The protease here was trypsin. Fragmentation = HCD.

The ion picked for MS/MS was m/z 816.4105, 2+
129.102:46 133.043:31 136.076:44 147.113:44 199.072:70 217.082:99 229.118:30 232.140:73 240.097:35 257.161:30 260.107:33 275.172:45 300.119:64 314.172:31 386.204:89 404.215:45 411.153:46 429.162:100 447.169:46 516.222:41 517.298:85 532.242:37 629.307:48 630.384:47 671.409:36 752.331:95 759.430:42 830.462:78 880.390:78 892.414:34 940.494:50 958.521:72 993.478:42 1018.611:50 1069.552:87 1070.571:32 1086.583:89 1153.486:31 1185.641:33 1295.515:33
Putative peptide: ETSEVQQAEIIEQK (confidence 0.98)
PTMs: none
Molecular formula: C68H114N18O28
Theoretical neutral mass: 1630.8050 Da
Mass error: +0.9 ppm
Share of listed intensity explained: 59%
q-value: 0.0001
Peaks accounted for: y1-H2O+ (129.10); y1+ (147.11); int SE-H2O (199.07); int SE (217.08); int EV (229.12); y2-H2O+ (257.16); y2+ (275.17); b3-H2O+ (300.12); int AEI (314.17); y3-H2O+ (386.20); y3+ (404.22); b4-H2O+ (429.16); b4+ (447.17); y4+ (517.30); y5+ (630.38); y6+ (759.43); y7+ (830.46); y8+ (958.52); y9-NH3+ (1069.55); y9+ (1086.58); y10+ (1185.64)